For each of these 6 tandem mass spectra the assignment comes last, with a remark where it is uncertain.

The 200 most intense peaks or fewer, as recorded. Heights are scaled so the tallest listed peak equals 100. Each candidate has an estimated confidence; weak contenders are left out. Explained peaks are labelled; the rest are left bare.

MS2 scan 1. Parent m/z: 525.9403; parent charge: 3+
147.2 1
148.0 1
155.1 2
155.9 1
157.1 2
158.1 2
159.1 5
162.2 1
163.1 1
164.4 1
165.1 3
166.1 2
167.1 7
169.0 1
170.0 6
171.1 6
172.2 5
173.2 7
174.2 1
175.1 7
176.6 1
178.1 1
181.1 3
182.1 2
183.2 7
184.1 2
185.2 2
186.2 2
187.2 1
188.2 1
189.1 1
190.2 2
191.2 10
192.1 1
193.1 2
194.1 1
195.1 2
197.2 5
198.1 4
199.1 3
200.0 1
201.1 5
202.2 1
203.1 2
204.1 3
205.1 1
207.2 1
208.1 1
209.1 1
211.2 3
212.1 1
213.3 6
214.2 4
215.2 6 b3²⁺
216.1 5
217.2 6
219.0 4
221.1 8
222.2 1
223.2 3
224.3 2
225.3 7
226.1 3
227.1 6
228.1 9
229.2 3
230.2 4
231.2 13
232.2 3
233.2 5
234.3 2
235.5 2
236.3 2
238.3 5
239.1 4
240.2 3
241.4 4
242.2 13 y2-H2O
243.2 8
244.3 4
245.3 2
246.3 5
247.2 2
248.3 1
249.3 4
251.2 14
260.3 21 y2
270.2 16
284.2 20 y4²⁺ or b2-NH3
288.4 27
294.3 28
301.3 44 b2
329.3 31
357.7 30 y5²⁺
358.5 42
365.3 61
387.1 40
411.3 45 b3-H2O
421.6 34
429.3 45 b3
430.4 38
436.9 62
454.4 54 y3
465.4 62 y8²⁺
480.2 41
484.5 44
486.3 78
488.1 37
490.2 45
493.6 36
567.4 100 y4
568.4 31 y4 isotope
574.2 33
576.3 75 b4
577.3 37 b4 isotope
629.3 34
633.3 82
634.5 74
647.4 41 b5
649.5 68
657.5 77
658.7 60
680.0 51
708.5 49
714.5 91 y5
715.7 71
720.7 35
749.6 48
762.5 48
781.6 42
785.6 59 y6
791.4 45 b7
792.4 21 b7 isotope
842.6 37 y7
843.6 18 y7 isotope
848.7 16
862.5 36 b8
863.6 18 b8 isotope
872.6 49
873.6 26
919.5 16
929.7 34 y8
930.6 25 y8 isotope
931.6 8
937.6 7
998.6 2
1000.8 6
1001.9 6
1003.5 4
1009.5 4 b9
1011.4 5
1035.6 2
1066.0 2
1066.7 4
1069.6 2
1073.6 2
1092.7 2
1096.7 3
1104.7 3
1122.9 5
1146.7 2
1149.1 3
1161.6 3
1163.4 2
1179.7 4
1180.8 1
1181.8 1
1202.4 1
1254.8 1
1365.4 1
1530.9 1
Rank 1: HYQFASGAFLH[+57.0215]IK - probable, 90%

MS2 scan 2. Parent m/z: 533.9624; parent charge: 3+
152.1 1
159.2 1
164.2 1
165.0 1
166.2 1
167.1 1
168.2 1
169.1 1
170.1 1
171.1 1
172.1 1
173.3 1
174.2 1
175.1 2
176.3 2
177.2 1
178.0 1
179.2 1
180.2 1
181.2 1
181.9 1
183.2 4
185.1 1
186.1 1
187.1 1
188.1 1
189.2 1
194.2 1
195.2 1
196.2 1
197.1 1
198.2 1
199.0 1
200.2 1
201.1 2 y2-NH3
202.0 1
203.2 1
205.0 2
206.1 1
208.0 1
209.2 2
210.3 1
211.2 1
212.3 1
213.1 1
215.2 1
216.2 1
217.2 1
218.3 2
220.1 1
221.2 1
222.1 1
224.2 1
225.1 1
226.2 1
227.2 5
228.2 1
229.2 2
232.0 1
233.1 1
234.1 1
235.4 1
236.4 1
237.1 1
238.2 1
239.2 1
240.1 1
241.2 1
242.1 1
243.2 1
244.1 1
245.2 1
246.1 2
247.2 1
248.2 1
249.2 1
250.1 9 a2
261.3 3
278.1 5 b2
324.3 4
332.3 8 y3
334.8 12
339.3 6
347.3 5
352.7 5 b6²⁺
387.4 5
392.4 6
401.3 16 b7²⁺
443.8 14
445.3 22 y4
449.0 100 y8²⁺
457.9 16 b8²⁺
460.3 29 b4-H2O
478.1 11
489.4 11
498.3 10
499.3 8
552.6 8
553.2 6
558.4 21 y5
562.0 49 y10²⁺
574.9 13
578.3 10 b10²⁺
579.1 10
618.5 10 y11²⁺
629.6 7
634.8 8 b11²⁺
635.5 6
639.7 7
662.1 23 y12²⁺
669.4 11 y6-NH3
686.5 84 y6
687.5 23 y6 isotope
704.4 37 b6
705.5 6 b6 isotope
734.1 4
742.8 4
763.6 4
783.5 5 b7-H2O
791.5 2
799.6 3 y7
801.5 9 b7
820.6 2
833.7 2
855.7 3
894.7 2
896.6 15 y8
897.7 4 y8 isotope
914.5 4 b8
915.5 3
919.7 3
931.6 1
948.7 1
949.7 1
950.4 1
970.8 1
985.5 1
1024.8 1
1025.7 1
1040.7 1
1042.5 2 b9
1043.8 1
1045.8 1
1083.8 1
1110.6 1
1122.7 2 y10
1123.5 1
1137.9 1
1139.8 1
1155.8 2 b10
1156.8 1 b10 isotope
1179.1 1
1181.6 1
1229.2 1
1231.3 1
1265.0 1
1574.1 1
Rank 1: [+57.0215]-GYSLPEPIQLLNAK - favoured, 70%

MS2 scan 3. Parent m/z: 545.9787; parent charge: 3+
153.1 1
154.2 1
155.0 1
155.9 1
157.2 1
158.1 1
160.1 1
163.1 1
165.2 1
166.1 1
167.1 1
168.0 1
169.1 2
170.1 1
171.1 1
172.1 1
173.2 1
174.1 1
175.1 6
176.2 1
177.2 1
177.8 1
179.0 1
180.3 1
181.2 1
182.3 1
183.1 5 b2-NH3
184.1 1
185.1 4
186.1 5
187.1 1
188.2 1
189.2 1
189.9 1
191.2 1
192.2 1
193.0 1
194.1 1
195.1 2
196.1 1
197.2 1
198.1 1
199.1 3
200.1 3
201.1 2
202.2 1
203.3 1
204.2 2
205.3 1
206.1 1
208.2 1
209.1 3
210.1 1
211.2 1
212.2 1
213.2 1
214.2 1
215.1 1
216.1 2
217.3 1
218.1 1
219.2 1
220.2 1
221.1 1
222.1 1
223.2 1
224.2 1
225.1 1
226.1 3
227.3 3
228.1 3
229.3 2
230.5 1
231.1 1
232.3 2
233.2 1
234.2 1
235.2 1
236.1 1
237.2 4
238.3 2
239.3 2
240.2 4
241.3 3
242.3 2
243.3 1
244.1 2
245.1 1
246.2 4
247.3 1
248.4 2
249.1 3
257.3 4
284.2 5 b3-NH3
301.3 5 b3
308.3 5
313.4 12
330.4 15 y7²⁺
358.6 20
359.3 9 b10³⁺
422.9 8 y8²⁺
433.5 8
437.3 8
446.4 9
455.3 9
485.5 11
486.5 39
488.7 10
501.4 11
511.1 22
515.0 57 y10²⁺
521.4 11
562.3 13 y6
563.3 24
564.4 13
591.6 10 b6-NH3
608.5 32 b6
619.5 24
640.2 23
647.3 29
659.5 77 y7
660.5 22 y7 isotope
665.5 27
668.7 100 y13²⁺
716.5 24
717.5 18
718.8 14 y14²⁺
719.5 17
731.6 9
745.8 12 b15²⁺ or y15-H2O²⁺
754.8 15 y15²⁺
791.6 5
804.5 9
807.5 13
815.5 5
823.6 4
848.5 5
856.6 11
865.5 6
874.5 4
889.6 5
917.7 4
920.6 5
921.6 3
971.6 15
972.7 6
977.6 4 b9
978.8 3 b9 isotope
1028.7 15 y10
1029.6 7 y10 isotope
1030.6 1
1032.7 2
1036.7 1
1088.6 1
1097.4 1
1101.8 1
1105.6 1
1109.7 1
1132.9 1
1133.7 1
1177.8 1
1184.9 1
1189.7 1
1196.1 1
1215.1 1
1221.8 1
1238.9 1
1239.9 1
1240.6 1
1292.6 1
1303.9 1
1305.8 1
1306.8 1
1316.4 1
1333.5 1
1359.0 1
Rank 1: KATPPIPSK[+57.0215]PPGGFGK - outside chance, 25%; alternatively [+57.0215]-KATPPIPSKPPGGFGK - outside chance, 5%
These differ only in where the modification sits.

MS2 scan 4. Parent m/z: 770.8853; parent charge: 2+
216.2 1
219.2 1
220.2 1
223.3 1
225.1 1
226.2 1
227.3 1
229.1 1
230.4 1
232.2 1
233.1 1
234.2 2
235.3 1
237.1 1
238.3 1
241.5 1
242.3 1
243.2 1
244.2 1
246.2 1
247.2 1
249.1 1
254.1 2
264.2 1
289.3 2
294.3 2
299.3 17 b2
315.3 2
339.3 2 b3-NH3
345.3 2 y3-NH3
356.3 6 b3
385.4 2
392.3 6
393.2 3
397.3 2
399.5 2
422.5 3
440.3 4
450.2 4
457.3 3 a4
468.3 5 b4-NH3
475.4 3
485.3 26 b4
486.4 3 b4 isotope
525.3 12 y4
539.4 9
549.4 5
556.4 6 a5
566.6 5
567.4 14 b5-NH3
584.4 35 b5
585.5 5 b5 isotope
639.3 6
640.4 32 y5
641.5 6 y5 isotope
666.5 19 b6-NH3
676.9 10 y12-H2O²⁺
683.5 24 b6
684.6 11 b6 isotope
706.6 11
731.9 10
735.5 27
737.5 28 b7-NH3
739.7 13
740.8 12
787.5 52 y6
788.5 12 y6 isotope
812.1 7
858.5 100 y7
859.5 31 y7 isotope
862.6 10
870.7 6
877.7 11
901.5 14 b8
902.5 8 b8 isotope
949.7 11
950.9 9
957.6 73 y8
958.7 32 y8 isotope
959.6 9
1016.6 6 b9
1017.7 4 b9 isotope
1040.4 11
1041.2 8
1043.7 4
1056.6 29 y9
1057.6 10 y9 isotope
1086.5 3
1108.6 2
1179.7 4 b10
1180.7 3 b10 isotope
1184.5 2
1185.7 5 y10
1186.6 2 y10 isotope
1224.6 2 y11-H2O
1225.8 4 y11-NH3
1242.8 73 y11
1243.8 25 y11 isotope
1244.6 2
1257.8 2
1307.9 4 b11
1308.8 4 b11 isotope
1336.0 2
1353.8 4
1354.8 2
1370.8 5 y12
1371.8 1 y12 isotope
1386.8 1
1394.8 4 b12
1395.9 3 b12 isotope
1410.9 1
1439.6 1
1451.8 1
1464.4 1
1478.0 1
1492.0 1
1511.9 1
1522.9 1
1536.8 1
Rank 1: [+57.0215]-LQGEVVAFDYQSK - probable, 85%

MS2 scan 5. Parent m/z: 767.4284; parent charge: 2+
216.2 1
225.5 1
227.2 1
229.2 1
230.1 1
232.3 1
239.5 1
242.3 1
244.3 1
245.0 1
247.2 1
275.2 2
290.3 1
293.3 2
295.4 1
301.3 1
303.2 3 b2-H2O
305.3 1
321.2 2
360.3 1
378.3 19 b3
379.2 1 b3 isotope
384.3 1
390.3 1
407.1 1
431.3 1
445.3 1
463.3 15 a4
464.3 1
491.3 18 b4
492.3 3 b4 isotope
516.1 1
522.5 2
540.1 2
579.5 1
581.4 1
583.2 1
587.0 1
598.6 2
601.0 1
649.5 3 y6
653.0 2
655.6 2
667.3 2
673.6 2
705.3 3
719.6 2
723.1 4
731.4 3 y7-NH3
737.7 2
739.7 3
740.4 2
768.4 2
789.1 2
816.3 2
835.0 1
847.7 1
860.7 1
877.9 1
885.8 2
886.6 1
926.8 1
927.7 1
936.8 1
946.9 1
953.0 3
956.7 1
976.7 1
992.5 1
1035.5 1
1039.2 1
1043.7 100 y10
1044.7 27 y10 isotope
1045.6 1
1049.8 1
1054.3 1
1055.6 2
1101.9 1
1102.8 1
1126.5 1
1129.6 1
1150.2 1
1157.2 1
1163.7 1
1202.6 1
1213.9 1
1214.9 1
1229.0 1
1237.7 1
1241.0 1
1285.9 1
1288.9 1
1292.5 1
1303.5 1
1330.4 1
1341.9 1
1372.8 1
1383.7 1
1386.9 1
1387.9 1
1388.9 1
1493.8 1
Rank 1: [+26.0157]-M[+15.9949]FGIPVVVAVNAFK - uncertain, 40%

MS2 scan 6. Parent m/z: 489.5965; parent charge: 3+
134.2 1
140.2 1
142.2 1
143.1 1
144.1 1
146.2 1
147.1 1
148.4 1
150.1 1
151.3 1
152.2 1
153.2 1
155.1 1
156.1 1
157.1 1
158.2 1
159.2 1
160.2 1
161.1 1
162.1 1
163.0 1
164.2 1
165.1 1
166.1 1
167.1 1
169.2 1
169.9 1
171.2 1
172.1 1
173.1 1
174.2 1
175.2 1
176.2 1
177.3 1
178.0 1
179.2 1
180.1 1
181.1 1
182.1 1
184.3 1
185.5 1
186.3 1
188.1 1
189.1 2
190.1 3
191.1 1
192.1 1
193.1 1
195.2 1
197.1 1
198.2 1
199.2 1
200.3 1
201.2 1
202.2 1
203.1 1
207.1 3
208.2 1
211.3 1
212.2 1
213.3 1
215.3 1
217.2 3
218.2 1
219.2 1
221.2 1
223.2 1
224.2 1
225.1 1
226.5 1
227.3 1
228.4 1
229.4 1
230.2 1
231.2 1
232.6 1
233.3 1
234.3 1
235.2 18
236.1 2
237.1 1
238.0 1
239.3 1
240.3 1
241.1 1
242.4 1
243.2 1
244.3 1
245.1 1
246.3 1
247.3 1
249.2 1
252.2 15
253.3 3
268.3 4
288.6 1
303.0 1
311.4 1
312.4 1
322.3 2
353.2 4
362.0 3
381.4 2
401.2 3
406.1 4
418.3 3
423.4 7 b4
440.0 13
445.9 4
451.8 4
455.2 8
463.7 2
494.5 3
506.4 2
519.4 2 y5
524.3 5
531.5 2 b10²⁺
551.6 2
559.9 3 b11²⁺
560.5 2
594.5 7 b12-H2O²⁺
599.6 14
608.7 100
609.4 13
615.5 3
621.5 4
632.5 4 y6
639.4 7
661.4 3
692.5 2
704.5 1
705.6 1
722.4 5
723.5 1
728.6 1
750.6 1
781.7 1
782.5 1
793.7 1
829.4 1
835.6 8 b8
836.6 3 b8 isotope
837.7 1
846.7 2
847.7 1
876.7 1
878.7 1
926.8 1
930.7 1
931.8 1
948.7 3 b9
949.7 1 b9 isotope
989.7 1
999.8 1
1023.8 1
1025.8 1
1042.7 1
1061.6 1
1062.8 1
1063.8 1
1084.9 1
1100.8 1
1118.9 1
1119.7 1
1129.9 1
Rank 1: STSFLPMAILGSSR - outside chance, 30%

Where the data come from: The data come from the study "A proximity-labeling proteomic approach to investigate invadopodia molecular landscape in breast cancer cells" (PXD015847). Organism of origin: Homo sapiens. Protease: trypsin. Measurements were performed with LTQ Orbitrap Velos as the instrument. Fragment tolerance: 0.5 m/z.